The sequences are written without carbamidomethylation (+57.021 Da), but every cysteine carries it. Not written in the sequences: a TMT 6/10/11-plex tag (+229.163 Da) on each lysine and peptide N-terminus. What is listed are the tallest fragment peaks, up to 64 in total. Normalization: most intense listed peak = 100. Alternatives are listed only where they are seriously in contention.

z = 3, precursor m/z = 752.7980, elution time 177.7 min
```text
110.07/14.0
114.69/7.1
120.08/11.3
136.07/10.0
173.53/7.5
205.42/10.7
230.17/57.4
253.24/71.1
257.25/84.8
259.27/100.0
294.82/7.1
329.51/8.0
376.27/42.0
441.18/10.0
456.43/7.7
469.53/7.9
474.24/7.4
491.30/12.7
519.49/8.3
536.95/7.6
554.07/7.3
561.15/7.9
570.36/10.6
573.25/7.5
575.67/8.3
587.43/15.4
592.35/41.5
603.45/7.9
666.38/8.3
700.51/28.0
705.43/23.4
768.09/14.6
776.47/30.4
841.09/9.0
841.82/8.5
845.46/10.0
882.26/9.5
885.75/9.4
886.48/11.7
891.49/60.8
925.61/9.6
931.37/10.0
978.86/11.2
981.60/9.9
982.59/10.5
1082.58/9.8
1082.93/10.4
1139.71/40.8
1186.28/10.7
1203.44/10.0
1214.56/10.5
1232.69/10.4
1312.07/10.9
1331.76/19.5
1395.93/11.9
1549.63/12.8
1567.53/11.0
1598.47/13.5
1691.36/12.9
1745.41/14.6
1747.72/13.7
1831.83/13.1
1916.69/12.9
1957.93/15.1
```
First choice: KLPQVDLIDALTDK
Assignment confidence: almost certain
Mods: only the fixed ones; Molecular formula: C94[13C]12H181N20[15N]3O29; Calculated mass: 2255.3709 Da; Precursor error: +0.6 ppm; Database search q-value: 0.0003; Source protein: Thioredoxin domain-containing protein (MGAL_10B068796, A0A8B6HM16); Protein positions: 432-445
Fragment annotation:
  376.27 y(1) +K
  491.30 y(2) +D
  592.35 y(3) +T
  705.43 y(4) +L
  776.47 y(5) +A
  891.49 y(6) +D
  1232.69 y(9) +DLI
  1331.76 y(10) +V
  666.38 y(10)^2
  587.43 b(1) +K
  700.51 b(2) +L
  925.61 b(4) +PQ
  1139.71 b(6) +VD
  570.36 b(6)^2
  230.17 cleaved tag

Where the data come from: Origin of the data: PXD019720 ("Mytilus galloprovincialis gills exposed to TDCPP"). The specimen is from Mytilus galloprovincialis. Conditions of this sample: run type: fraction series; material: gills; mixed conditions: control, solvent control (acetone) and TDCPP 10 µg/L at 7 and 28 days; extract: high pH reversed-phase peptide fraction; fraction: fraction 6. Enzyme used for proteolysis: trypsin. Acquired on LTQ Orbitrap Elite.